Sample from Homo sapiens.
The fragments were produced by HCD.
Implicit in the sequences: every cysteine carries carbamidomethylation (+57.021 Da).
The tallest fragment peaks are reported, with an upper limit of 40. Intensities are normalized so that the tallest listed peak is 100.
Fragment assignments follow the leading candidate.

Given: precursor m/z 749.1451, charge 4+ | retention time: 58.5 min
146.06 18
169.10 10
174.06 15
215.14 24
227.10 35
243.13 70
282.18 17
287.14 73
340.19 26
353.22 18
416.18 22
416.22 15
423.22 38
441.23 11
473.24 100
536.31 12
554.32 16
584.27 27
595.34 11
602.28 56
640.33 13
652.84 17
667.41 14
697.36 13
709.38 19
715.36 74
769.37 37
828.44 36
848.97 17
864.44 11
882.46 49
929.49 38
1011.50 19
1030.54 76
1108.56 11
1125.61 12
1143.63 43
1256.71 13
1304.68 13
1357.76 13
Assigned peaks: y4 (416.22) | y5 +G (473.24) | y6 +E (602.28) | y7 +L (715.36) | y8 +L (828.44) | y9 +T (929.49) | y10 +T (1030.54) | y11 +L (1143.63) | y12 +L (1256.71) | y13 +T (1357.76) | y16++ +PEL (848.97) | b1 +[+42.0106]-M (174.06) | b2 +L (287.14) | b3 +E (416.18) | b5 +PA (584.27) | b6 +L (697.36) | y11-H2O (1125.61) | a1 (146.06) | int PA (169.10) | int LT (215.14) | int EP (227.10) | int LE (243.13) | int PAL (282.18) | int LEP (340.19) | int PALA (353.22) | int PELT (441.23) | int PELTL (554.32) | int PELTLL (667.41)
Peptide: [+42.0106]-MLEPALATGEELPELTLLTTLLEGPGDK
P(correct): 0.99
Calculated mass: 2992.5566 Da; Precursor error: -1.8 ppm